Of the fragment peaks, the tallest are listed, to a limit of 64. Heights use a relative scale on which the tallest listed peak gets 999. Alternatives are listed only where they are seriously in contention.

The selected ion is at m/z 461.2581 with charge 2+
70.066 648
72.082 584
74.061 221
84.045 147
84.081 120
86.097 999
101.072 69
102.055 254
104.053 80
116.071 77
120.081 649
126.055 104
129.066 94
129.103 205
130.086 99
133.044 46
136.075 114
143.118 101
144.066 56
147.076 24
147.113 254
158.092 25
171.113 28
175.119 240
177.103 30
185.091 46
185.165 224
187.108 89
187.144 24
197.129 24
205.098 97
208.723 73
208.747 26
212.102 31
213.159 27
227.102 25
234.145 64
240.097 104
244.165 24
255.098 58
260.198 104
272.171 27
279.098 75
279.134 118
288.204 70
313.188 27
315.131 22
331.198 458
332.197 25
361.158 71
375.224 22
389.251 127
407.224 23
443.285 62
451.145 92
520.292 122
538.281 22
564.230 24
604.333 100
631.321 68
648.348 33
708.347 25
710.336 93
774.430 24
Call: FGISSVPSK
Assignment confidence: 99%
Also possible: none close
Calculated monoisotopic mass: 920.4967 Da
Share of listed intensity explained: 58%
Cleavages seen: 6 of 8
Precursor neutral mass: 920.502 Da
Order taken from the database: S4-V6
Annotation:
L/I immonium	86.097
F immonium	120.081
P immonium	70.066
V immonium	72.082
y3	331.198
y1	147.113
y1-H2O	129.103
K-NH3 immonium	84.081
internal-GI-CO	143.118
y6	604.333
y1-NH3	130.086
b2	205.098
internal-SV	187.108
y2	234.145
internal-PS	185.091
a2	177.103
internal-GI	171.113
y3-H2O	313.188
y8	774.430
internal-VP	197.129

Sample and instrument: Species sampled: Felis catus. Recorded for this sample: material: brain tissue; health: healthy. The digestion used trypsin. MS2 spectra: HCD, acquired on Q Exactive HF.